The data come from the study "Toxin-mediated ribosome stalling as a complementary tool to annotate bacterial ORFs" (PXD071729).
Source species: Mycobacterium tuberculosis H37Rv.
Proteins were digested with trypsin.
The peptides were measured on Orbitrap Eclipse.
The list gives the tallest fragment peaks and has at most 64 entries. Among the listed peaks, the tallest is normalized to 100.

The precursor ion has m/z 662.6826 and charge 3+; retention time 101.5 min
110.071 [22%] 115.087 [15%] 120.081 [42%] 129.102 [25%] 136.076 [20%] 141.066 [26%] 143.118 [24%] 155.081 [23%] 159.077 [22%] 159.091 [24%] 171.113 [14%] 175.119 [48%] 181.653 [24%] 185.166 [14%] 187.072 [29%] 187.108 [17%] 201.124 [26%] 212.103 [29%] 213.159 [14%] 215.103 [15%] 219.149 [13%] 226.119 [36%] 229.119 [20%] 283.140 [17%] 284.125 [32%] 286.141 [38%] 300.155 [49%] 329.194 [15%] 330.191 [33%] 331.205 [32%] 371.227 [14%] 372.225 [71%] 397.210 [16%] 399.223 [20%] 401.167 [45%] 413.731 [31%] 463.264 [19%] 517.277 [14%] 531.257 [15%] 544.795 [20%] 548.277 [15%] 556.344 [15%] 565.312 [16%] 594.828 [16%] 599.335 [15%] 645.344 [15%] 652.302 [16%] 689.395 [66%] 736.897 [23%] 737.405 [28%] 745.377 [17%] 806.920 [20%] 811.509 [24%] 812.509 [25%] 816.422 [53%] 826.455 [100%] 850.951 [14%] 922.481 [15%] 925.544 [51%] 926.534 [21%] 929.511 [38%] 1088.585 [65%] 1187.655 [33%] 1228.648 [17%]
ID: ADVDLGDIVYVHGAVISSR (very strong)
Molecular formula: C87H140N24O29 | Precursor mass error: +2.1 ppm | Bond coverage: 10 of 18 | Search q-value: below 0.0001 | Source protein: Lysine--tRNA ligase 1 (lysS1, P9WFU9) | Organism: Mycobacterium tuberculosis | Neutral mass: 1985.026 Da
What each peak is:
826.455 y_8
689.395 y_7
1088.585 y_10
175.119 y_1
401.167 b_4
286.141 b_3
1187.655 y_11
413.731 y_8^2
187.072 b_2
737.405 y_14^2 isotope
736.897 y_14^2
110.071 immonium H
159.077 a_2
544.795 y_10^2
136.076 immonium Y
399.223 int. LGDI
463.264 y_9^2
371.227 int. AVIS
850.951 y_16^2